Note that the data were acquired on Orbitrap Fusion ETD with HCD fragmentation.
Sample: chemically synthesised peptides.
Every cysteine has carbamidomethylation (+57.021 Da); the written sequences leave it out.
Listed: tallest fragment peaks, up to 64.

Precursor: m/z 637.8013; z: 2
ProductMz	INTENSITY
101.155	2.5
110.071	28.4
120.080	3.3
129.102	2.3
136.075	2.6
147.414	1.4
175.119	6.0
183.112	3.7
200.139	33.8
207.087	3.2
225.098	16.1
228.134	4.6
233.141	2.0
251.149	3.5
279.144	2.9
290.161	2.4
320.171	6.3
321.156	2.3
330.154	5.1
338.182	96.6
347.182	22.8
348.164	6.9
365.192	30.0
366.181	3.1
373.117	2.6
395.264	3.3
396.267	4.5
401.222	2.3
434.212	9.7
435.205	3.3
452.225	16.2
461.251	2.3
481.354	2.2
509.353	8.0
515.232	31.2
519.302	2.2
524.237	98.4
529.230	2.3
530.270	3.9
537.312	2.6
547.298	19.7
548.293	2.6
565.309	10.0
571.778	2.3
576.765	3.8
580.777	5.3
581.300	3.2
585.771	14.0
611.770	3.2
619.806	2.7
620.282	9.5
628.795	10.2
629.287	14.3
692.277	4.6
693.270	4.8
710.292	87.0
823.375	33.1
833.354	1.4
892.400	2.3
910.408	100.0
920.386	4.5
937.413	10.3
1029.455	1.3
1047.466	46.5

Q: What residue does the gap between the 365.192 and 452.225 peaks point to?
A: The gap is 87.033, which matches serine (S), residue mass 87.032.

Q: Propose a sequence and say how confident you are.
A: NIHSLPCDYR (99%)

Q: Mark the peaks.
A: 110.071 -> imm(H), 136.075 -> imm(Y), 175.119 -> y1+, 200.139 -> a2+, 207.087 -> internal-HS-H2O, 225.098 -> internal-HS, 228.134 -> b2+, 251.149 -> internal-IH, 320.171 -> y2-H2O+, 321.156 -> y2-NH3+, 338.182 -> y2+, 347.182 -> b3-H2O+, 348.164 -> b3-NH3+, 365.192 -> b3+, 373.117 -> internal-PCD, 434.212 -> b4-H2O+, 435.205 -> y3-H2O+, 452.225 -> b4+, 515.232 -> y8-H2O++, 524.237 -> y8++, 537.312 -> a5+, 547.298 -> b5-H2O+, 548.293 -> b5-H2O+ isotope, 565.309 -> b5+, 571.778 -> y9-H2O++, 580.777 -> y9++, 628.795 -> precursor-H2O++, 629.287 -> precursor-NH3++, 692.277 -> y5-H2O+, 693.270 -> y5-NH3+, 710.292 -> y5+, 823.375 -> y6+, 892.400 -> y7-H2O+, 910.408 -> y7+, 920.386 -> b8-NH3+, 937.413 -> b8+, 1029.455 -> y8-H2O+, 1047.466 -> y8+

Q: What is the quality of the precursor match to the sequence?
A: m/z (calc) = 637.8010; error = +0.5 ppm.